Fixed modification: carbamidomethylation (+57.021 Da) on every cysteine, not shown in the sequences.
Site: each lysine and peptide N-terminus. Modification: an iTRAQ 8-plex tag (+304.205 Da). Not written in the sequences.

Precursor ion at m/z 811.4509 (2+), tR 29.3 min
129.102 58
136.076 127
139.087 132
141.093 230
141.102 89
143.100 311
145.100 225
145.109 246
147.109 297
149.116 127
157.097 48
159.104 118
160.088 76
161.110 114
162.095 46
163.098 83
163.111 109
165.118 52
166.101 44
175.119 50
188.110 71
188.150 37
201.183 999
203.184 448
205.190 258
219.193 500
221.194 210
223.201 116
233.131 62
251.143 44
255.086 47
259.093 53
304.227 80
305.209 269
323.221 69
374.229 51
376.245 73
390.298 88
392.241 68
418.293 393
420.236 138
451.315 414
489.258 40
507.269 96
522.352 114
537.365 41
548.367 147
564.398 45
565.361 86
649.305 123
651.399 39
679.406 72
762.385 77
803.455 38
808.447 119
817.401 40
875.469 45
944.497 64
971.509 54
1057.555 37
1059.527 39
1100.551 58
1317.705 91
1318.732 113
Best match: LFNEYQ[Deamidated]AK
Confidence: confident
Calculated mass: 1620.8973 Da
Error: -6.2 ppm
Intensity explained: 22%
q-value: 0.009
Protein match: Transketolase (MAE_14970, B0JUD1)
Protein positions: 318-325
Organism: Microcystis aeruginosa
Observed mass: 1620.887 Da
Residues whose order the peaks leave open: none
Annotation:
451.32 y1
522.35 y2
651.40 y3
1057.56 y6
418.29 b1
565.36 b2
679.41 b3
808.45 b4
971.51 b5
1100.55 b6
390.30 a1
537.37 a2
136.08 immonium Y
305.21 cleaved tag

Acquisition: Taxonomy: Microcystis aeruginosa. Sample details: strain: FACHB-905; material: cells; medium: BG-11 with varied phosphorus; time: 7 days; mixed conditions: phosphorus 5.4 mg/L (2 replicates), 0.054 mg/L (3 replicates), 0 mg/L (3 replicates); fraction: SCX fraction 7. The digest was prepared with trypsin. For these measurements the instrument was Q Exactive HF and fragmentation was done by HCD.